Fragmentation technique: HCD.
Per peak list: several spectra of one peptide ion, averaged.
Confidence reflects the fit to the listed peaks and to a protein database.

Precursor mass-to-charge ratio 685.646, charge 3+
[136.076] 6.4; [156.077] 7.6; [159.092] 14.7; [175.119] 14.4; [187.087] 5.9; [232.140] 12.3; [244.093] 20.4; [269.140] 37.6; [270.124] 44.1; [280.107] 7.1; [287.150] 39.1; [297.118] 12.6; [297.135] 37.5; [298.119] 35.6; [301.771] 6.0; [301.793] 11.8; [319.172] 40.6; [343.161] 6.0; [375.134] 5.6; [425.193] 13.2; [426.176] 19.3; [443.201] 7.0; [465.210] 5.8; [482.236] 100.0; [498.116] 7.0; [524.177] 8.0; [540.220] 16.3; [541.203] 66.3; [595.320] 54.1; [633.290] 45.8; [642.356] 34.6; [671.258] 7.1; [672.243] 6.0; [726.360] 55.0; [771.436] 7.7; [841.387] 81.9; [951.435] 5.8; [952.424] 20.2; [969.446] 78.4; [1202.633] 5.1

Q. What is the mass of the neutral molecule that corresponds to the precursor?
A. By the relation M = (m/z − 1.00728) × 3, M is 2053.916 Da.

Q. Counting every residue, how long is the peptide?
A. A total of 16 residues.

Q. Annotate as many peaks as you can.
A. 175.119: y1 +R | 232.140: y2 +G | 319.172: y3 +S | 482.236: y4 +Y | 595.320: y5 +I | 726.360: y6 +M | 841.387: y7 +D | 969.446: y8 +Q | 465.210: y4-17 | 951.435: y8-18 | 952.424: y8-17 | 633.290: y10-18(2+) | 244.093: int QD | 375.134: int QDM | 443.201: int QWQ | 136.076: imm(Y) | 159.092: imm(W)

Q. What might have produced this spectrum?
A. Y[+79.9663]LGMVKQWQDMIYSGR
Assignment confidence: 98%

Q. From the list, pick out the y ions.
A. y1, y2, y3, y4, y5, y6, y7 and y8.

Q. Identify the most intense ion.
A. The ion y4 gives the peak at m/z 482.236; it corresponds to the last 4 residues (YSGR), charge 1+.

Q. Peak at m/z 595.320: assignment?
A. Peak at m/z 595.320, assigned y5: the last 5 residues (IYSGR), charge 1+.